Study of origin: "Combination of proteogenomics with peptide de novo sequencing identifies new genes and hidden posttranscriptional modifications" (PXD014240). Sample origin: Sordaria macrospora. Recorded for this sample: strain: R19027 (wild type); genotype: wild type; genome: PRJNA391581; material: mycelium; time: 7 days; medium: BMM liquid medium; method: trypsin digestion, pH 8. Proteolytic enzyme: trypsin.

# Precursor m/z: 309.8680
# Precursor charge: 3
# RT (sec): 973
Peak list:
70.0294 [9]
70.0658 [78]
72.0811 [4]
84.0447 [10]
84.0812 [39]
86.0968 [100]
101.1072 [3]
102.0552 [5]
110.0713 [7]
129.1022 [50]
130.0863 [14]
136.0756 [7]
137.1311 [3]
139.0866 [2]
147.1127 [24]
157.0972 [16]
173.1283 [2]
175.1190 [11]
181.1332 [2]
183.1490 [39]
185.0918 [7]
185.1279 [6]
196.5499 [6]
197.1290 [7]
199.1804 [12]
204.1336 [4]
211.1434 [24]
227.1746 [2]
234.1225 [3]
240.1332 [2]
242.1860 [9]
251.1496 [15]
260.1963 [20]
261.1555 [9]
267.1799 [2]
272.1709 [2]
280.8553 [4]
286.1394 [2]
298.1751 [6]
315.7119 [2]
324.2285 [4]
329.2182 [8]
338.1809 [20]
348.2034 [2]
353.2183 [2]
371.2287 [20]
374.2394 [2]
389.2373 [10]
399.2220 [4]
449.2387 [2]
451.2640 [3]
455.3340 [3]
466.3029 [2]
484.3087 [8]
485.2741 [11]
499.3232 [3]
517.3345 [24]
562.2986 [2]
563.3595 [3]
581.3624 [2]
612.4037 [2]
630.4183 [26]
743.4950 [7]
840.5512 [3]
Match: SPIIKELK 0.99
Modified residues: none
Chemical formula: C43H78N10O12
Precursor mass error: +2.3 ppm
Share of listed intensity explained: 78%
Cleavages seen: 7 of 7
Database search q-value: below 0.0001
Observed mass: 926.582 Da
Labelled peaks: 86.0968 = imm(L/I), 70.0658 = imm(P), 129.1022 = y1-H2O, 84.0812 = imm(K-NH3), 183.1490 = int PI-CO, 630.4183 = y5, 517.3345 = y4, 211.1434 = int PI, 147.1127 = y1, 371.2287 = y3-H2O, 260.1963 = y2, 157.0972 = a2, 130.0863 = y1-NH3, 199.1804 = int II-CO, 389.2373 = y3, 84.0447 = imm(E-H2O), 242.1860 = y2-H2O, 484.3087 = int IIKE, 743.4950 = y6, 185.0918 = b2, 298.1751 = b3, 102.0552 = imm(E), 280.8553 = y7^3+, 324.2285 = int PII, 101.1072 = imm(K), 840.5512 = y7, 499.3232 = y4-H2O, 315.7119 = y5^2+, 581.3624 = int PIIKE, 227.1746 = int II, 612.4037 = y5-H2O